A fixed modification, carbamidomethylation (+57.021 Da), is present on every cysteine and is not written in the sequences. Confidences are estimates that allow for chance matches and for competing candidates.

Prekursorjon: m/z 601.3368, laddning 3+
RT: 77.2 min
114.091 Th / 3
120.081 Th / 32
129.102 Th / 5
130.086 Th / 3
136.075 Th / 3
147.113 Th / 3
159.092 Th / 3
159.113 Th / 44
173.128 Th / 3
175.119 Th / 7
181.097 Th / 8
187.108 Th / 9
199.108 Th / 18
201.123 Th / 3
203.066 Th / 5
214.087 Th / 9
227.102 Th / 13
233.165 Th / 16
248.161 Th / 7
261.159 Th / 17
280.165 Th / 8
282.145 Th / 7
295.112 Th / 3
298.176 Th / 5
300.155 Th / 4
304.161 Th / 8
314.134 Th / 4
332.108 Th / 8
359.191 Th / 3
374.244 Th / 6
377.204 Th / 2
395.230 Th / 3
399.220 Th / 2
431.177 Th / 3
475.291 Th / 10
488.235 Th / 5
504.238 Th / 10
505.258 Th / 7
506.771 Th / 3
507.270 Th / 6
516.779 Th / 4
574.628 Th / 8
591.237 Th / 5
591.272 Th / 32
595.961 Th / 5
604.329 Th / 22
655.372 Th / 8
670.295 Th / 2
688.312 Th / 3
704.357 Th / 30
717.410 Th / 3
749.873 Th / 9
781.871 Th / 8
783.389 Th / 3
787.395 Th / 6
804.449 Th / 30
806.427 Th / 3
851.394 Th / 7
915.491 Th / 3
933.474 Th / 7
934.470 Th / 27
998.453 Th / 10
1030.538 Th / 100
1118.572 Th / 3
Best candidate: IFLTPTVPESIVQETK
Match confidence: 0.99
Elemental formula: C83H136N18O26
Calculated mass: 1800.9873 Da
Bonds covered: 12 of 15
Source protein: Dynein axonemal heavy chain 7 (Dhc36C, A0A6H2EJG3)
Residues: 447-462
Organism: Drosophila melanogaster
Order not shown by the fragments: I1-F2, P5-V7
Marked peaks:
- imm F, 120.081
- y1-18, 129.102
- y1-17, 130.086
- y1, 147.113
- internal-TV-28, 173.128
- internal-TP-18, 181.097
- internal-TP, 199.108
- internal-TV, 201.123
- internal-PE, 227.102
- a2, 233.165
- y2, 248.161
- b2, 261.159
- internal-PTV-18, 280.165
- internal-TPT-18, 282.145
- internal-PTV, 298.176
- internal-TPT, 300.155
- internal-PES, 314.134
- y3-18, 359.191
- b3, 374.244
- y3, 377.204
- internal-PTVP, 395.230
- internal-TPTV, 399.220
- b4, 475.291
- y4-17, 488.235
- y4, 505.258
- y9-18(2+), 506.771
- y9-17(2+), 507.270
- y5, 604.329
- b6-18, 655.372
- y6, 717.410
- y7, 804.449
- y8-18, 915.491
- y8, 933.474
- y9, 1030.538
Apparently also in the isolation window: SVSDEVAIFM(ox)ISAEER (3+), giving y1 175.119, b2 187.108, y2 304.161, y4 504.238, y5 591.272, b7 688.312, y6 704.357, y7 851.394

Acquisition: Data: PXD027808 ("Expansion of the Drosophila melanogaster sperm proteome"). The sample analysed here came from Drosophila melanogaster. Sample details: strain: w1118; material: sperm from seminal vesicles; time: 7 days old; medium: cornmeal medium. The proteins were cleaved with trypsin. Acquired on Q Exactive.